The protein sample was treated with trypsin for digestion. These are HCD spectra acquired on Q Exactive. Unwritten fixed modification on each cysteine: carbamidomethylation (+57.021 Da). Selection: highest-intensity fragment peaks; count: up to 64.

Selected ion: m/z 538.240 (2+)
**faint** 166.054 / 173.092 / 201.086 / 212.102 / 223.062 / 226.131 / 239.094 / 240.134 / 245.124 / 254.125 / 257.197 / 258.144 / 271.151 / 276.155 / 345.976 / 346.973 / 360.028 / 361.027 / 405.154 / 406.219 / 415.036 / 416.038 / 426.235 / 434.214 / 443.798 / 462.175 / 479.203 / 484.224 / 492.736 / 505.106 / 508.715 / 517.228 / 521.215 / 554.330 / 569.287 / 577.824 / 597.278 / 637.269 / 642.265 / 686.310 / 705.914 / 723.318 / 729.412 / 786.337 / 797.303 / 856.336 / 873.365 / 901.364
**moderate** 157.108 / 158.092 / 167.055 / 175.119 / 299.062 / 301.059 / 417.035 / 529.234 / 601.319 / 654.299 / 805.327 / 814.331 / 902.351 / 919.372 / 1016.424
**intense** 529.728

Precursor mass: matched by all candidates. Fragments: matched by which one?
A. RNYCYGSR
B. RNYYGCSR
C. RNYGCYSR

Answer: B
Matched b and y ions: 8 for A, 11 for B and 8 for C.

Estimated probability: 0.99
Annotation: y1-H2O (157.108), y1-NH3 (158.092), y1 (175.119), y2-NH3 (245.124), b2-NH3 (254.125), b2 (271.151), y3-NH3 (405.154), a3 (406.219), b3 (434.214), y4-NH3 (462.175), y4 (479.203), parent-H2O 2+ (529.234), parent-NH3 2+ (529.728), a4 (569.287), b4 (597.278), b5-NH3 (637.269), y5 (642.265), b5 (654.299), a6 (786.337), b6-NH3 (797.303), y6 (805.327), b6 (814.331), a7 (873.365), b7 (901.364), y7-NH3 (902.351), y7 (919.372)